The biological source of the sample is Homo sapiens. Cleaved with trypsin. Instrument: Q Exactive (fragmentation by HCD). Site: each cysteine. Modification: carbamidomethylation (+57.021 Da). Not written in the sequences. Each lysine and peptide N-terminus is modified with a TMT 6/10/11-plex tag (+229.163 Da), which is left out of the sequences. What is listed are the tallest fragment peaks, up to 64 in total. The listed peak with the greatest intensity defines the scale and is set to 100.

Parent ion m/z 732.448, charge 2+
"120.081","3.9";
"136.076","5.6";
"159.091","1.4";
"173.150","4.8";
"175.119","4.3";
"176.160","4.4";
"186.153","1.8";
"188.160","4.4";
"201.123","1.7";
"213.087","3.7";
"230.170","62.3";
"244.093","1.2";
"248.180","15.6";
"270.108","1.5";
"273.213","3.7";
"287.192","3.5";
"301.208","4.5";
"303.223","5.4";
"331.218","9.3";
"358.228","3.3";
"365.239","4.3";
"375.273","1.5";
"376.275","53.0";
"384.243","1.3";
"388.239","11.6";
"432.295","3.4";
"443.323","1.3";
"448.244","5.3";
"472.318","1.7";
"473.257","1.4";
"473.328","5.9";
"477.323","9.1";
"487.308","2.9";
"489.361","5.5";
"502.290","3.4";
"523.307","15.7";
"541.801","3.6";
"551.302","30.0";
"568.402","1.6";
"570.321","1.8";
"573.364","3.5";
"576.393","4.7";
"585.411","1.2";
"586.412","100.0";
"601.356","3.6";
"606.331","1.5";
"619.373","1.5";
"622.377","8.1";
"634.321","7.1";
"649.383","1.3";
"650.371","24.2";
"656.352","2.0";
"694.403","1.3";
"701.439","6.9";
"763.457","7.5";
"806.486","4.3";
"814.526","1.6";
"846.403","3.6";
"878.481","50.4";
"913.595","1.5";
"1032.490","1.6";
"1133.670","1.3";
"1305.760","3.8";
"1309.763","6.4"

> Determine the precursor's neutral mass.
1462.881 Da, calculated as (m/z − 1.00728) × 2.

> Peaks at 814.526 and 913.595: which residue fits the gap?
Spacing 99.069 -> valine (V), residue mass 99.068.

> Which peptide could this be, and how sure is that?
- TGYVIDPIK, probability 99%

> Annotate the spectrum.
y(3) = 586.412, tag ion = 230.170, y(1) = 376.275, b(6) = 878.481, b(3) = 551.302, b(4) = 650.371, a(3) = 523.307, b(2) = 388.239, b(1) = 331.218, a(4) = 622.377, b(5) = 763.457, y(4) = 701.439, Y immonium = 136.076, y(2) = 489.361, a(1) = 303.223, internal DP = 213.087, y(3)-H2O = 568.402, y(5) = 814.526, y(6) = 913.595, y(8) = 1133.670

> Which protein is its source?
Plectin (PLEC, Q15149), residues 4110 to 4118.

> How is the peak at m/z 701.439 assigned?
What appears at m/z 701.439 is y(4), namely the last 4 residues (DPIK), charge 1+.

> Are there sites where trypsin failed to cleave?
No.